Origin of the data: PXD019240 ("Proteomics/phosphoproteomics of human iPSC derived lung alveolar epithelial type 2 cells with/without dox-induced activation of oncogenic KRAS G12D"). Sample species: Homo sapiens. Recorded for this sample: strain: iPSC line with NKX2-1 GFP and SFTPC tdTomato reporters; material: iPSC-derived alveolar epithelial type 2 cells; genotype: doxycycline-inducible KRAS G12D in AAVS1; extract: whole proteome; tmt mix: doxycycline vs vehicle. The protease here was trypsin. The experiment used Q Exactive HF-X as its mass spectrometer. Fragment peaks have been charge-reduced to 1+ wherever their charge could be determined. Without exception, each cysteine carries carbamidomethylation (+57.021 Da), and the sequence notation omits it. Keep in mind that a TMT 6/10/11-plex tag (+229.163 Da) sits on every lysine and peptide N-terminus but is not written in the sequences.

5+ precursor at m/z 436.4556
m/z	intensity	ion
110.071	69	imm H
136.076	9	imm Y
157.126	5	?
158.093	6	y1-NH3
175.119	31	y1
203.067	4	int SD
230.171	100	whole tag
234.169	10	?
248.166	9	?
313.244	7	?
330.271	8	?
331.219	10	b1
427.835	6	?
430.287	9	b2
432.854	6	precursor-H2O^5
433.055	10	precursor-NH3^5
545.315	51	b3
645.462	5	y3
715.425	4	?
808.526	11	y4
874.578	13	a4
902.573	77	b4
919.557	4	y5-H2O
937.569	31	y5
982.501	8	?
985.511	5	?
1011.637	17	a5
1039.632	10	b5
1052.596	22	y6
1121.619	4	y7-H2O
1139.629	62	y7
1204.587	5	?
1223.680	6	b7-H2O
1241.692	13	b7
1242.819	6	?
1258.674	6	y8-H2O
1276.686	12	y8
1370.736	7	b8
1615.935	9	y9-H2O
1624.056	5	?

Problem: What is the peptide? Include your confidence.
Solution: TVDKHSDEYKIR
Probability correct: 99%

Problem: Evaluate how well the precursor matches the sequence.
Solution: Expected m/z 436.4555; deviation +0.1 ppm.

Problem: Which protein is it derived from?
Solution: CCAAT/enhancer-binding protein beta (CEBPB, P17676), residues 266 to 277.

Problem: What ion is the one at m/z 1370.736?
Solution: The m/z 1370.736 peak is b8, meaning the first 8 residues (TVDKHSDE), charge 1+.

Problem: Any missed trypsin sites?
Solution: After K4 and K10; 2 in total.